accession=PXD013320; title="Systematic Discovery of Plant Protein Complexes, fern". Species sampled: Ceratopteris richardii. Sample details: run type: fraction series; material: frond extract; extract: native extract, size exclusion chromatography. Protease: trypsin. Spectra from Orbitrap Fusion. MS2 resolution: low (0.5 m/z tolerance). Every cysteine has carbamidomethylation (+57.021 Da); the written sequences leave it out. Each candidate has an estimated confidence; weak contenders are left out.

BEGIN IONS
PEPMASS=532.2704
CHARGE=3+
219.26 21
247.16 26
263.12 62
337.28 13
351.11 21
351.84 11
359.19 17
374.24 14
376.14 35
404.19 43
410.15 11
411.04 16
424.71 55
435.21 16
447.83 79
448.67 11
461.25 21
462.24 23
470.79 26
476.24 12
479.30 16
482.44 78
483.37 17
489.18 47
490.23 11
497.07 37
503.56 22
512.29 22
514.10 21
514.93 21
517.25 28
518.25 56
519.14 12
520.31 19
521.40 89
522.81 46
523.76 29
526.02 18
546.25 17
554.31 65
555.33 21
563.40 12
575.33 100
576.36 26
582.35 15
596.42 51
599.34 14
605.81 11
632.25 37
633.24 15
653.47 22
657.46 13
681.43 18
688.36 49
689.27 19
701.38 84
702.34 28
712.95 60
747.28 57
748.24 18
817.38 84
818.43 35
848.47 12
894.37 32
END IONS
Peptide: RGIGGIFFDDLNDR
Assignment confidence: 99%
Elemental formula: C70H107N21O22
Theoretical neutral mass: 1593.7900 Da
Protein: coproporphyrinogen oxidase (KP509_38G006300, A0A8T2Q2A6)
Location: 278-291
Stretches of unproven order: R1-I6, D13-R14
Assignments:
ion	m/z
b7++	351.11
y6++	374.24
y3	404.19
b8++	424.71
y7++	447.83
b9++	482.44
y4	517.25
y8++	521.40
b6	554.31
b6 isotope	555.33
b11++	596.42
y5	632.25
y5 isotope	633.24
b12++	653.47
b7	701.38
b7 isotope	702.34
y6	747.28
y6 isotope	748.24
b8	848.47
y7	894.37